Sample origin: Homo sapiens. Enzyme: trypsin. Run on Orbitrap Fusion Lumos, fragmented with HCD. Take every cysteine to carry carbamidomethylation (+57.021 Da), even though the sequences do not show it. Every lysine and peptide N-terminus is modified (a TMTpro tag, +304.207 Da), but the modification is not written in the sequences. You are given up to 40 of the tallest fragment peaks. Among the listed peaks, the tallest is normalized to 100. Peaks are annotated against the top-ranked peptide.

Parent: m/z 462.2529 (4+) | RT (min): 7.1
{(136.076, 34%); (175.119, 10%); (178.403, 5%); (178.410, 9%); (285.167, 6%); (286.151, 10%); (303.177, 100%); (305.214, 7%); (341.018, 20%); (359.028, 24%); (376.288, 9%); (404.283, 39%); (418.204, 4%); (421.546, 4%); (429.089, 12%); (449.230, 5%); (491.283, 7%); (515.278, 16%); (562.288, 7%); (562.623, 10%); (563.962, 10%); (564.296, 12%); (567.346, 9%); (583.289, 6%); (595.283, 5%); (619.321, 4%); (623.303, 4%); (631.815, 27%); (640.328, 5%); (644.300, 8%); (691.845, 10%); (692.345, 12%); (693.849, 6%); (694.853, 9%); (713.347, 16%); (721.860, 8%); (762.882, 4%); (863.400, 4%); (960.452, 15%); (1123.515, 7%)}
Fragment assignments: 175.119 y1+, 303.177 y2+, 418.204 y3+, 644.300 y5+, 449.230 y7++, 640.328 y10++, 721.860 y11++, 404.283 b1+, 567.346 b2+, 515.278 b10+++, 285.167 y2-H2O+, 286.151 y2-NH3+, 583.289 y9-NH3++, 631.815 y10-NH3++, 713.347 y11-NH3++, 376.288 a1+, 595.283 PRPED internal, 136.076 Imm-Y, 305.214 whole tag
First choice: VYPERPRPEDQR
Assignment confidence: 99%
Close rivals: n/a
Molecular formula: C74[13C]7H129N23[15N]2O24
Calculated mass: 1844.9818 Da
Intensity explained: 62%
Bond coverage: 7 of 11
Measured neutral mass: 1844.982 Da
Stretches of unproven order: P3-R5, P6-R7, P8-E9